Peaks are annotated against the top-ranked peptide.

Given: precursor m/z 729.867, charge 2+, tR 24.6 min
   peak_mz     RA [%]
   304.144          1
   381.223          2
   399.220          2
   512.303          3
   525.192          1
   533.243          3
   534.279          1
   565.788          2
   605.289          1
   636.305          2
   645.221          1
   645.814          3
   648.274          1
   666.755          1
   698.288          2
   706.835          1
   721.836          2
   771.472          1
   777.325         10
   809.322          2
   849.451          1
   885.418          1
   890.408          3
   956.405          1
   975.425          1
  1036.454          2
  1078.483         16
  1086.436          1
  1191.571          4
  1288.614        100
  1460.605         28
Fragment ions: 399.220 -> int PLST, 512.303 -> int PLSTI, 636.305 -> y12-17^2, 648.274 -> y6, 777.325 -> y7, 890.408 -> y8, 1078.483 -> y10, 1191.571 -> y11, 1288.614 -> y12
ID: AVPLSTIEDEDAAK (prob. 90%)
Chemical formula: C62H103N15O25; Theoretical neutral mass: 1457.7250 Da; Share of listed intensity explained: 70%; Bond coverage: 6 of 13; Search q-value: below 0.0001; Observed mass: 1457.719 Da; Residues whose order the peaks leave open: A1-V2, S5-T6, D9-K14

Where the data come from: Sample: Periconia digitata. Experimental condition: strain: Y3 (CNCM I-4278); material: mycelium. Protein cleavage by trypsin. The mass spectrometer was timsTOF Pro.